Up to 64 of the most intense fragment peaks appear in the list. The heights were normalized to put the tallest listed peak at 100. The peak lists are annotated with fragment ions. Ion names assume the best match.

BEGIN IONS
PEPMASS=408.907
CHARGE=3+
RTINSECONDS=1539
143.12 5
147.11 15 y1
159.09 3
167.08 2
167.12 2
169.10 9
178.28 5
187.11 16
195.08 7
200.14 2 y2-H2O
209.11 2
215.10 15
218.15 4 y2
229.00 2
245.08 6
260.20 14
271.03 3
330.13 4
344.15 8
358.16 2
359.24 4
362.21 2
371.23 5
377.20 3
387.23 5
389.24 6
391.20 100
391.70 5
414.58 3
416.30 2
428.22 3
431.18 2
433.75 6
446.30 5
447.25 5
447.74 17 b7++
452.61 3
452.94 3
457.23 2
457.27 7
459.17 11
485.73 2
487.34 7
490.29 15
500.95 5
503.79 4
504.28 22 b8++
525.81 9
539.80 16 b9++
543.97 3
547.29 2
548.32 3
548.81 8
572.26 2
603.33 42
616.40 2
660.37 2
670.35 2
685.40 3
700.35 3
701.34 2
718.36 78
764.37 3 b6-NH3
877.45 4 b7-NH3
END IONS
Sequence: (-17.03)-QRVREEILAK
Conf.: 90%
Monoisotopic mass: 1223.6986 Da | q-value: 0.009 | Residues whose order the peaks leave open: Q1-I7

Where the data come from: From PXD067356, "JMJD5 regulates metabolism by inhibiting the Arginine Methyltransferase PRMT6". Species listed for the study: Homo sapiens and Mus musculus. Sample conditions: genotype: JMJD5 catalytically dead mutant. The proteins were cleaved with trypsin. Fragmentation by HCD; spectra measured on Orbitrap Fusion Lumos.